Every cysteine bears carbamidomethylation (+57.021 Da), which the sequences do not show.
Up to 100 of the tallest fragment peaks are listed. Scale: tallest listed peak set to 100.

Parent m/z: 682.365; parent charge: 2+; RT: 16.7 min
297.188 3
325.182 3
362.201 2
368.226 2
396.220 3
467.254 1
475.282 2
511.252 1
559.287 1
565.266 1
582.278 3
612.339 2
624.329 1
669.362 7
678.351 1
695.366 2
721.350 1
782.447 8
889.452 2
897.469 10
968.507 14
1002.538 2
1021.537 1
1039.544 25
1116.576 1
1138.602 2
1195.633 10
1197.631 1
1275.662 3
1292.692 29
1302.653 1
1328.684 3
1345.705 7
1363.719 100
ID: APGVAADIGHINTK
Confidence: 99%
Elemental formula: C59H98N18O19 | Monoisotopic mass: 1362.7256 Da | Explained intensity: 92% | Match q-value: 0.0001 | Protein: Malate dehydrogenase (PDIGIT_LOCUS4248, A0A9W4UA77) | Protein positions: 60-73 | Taxon: Periconia digitata | Neutral mass: 1362.715 Da | Peptide ends: one end was not made by the enzyme
Peaks accounted for:
- 297.188: a4
- 325.182: b4
- 362.201: y3
- 368.226: a5
- 396.220: b5
- 467.254: b6
- 475.282: y4
- 582.278: b7
- 612.339: y5
- 669.362: y6
- 695.366: b8
- 782.447: y7
- 889.452: b10
- 897.469: y8
- 968.507: y9
- 1002.538: b11
- 1021.537: y10-18
- 1039.544: y10
- 1116.576: b12
- 1138.602: y11
- 1195.633: y12
- 1275.662: y13-17
- 1292.692: y13
- 1363.719: parent

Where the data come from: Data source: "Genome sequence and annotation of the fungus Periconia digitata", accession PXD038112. Organism: Periconia digitata. Conditions of this sample: strain: Y3 (CNCM I-4278); material: mycelium. The proteins were cleaved with trypsin. Measurements were performed with timsTOF Pro as the instrument.